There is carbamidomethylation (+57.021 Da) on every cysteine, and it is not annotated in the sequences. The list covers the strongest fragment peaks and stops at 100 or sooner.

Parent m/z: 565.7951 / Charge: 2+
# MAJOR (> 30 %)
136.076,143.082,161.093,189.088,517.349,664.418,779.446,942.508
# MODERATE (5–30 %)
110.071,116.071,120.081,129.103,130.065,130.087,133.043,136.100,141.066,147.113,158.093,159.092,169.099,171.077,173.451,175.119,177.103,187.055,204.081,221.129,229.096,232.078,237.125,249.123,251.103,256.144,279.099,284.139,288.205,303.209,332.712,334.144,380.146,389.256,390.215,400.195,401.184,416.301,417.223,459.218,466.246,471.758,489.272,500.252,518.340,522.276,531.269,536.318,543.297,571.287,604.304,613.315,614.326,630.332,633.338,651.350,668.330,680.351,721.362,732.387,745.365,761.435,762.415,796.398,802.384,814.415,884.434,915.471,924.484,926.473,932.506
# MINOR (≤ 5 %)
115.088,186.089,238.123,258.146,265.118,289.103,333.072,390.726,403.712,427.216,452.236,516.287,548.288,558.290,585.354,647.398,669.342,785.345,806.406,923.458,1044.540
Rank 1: STYDFTLRK
Assignment confidence: 99%
Not ruled out: none in contention
Mods: none
Elemental formula: C51H79N13O16
Theoretical neutral mass: 1129.5768 Da
Mass error: -1.0 ppm
Explained intensity: 52%
Cleavages seen: 7 of 8
From protein: M42 glutamyl aminopeptidase (yhfE, D5RA41)
Protein's organism: Fusobacterium nucleatum
Neutral mass: 1129.576 Da
Order taken from the database: L7-R8
Peak labels: y1 147.113; y3 416.301; y4 517.349; y5 664.418; y5++ 332.712; y6 779.446; y7 942.508; y7++ 471.758; y8++ 522.276; b2 189.088; y1-H2O 129.103; y1-NH3 130.087; y5-NH3 647.398; y6-H2O 761.435; y6-NH3 762.415; b2-H2O 171.077; b3-H2O 334.144; a2 161.093; int(FT-CO) 221.129; int(TY-CO) 237.125; int(FT) 249.123; int(YD-CO) 251.103; int(TY) 265.118; int(YD) 279.099; int(TYD) 380.146; imm F 120.081; imm Y 136.076

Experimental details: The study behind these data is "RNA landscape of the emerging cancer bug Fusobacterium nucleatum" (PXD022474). Derived from Fusobacterium nucleatum subsp. nucleatum ATCC 23726. Conditions of this sample: strain: ATCC 23726. Enzyme used for proteolysis: trypsin. Fragmentation: HCD; instrument: Orbitrap Fusion.